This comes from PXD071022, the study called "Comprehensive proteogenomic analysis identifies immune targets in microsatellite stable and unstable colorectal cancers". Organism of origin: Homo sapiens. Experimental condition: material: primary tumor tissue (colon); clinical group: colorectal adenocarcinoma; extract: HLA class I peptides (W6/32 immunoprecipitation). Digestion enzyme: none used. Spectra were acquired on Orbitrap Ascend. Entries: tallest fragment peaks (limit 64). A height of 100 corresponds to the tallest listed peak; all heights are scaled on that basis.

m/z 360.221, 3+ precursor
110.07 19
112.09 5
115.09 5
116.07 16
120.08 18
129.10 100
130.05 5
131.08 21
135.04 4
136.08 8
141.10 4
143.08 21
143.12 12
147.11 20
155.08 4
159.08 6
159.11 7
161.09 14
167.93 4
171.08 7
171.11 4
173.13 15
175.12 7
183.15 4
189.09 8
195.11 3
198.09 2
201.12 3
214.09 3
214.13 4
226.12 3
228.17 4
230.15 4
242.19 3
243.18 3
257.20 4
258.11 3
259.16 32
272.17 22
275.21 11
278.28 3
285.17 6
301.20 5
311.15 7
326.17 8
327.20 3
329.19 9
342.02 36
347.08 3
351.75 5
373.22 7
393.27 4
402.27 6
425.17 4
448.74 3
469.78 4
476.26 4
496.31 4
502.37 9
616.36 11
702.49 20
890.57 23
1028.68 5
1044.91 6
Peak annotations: {"147.11": "y1", "275.21": "y2", "502.37": "y4", "702.49": "y6", "351.75": "y6(2+)", "402.27": "y7(2+)", "890.57": "y8", "496.31": "y9(2+)", "189.09": "b2", "129.10": "y1-H2O", "257.20": "y2-H2O", "243.18": "y4-NH3(2+)", "393.27": "y7-H2O(2+)", "171.08": "b2-H2O", "258.11": "b3-H2O", "161.09": "a2"}
Hits:
#1 STSTSIKVKK 99%
Theoretical neutral mass: 1077.6394 Da | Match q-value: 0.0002 | Protein match: Ashwin (C2orf49, Q9BVC5) | Position in protein: 108-117 | Species: Homo sapiens | Neutral mass: 1077.641 Da | Residues whose order the peaks leave open: S5-I6, K7-V8